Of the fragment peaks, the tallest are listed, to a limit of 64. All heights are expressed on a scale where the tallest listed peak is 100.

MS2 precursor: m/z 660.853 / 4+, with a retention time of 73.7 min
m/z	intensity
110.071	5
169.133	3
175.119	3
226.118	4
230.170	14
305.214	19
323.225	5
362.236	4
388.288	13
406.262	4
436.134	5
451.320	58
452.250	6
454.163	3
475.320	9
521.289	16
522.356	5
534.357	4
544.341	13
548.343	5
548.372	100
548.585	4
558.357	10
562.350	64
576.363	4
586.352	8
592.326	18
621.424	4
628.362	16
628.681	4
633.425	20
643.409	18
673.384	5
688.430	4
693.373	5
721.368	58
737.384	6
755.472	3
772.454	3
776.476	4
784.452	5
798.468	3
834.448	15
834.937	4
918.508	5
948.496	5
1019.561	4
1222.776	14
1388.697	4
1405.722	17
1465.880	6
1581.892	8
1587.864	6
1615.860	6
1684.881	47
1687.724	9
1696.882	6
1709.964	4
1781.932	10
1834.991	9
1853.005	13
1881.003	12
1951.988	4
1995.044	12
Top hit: [TMTpro]-TDAELNETARPLS[Phospho]PVNPK[TMTpro]
Probability: 99%
Modified residues: a TMTpro tag on the N-terminus, phosphorylation on S13 and a TMTpro tag on K18 | Formula: C99[13C]14H189N26[15N]4O39P | Calculated monoisotopic mass: 2639.3817 Da | Protein: Trans-Golgi network integral membrane protein 1 (Tgoln1, Q62313) | Protein positions: 105-122 | Species: Mus musculus | Observed mass: 2639.383 Da | Residues whose order the peaks leave open: E7-R10, P11-L12, S13-N16
Fragment annotation:
  548.372 y2+
  451.320 y1+
  721.368 b4+
  1684.881 b13-H3PO4+
  305.214 cleaved tag
  592.326 b3+
  1405.722 b10+
  521.289 b2+
  834.448 b5+
  1995.044 b16-H3PO4+
  1881.003 b15-H3PO4+
  1781.932 b14-H3PO4+
  1465.880 y11-H3PO4+
  1587.864 a12+
  1615.860 b12+
  948.496 b6+
  693.373 a4+
  406.262 b1+
  1388.697 b10-NH3+

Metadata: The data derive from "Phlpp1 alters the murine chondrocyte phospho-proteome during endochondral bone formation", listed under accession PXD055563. Sample: Mus musculus. Sample conditions: material: chondrocytes; extract: phosphopeptide enriched (Fe-NTA); fraction: 04. Protease used: trypsin. MS/MS acquired on Orbitrap Fusion Lumos.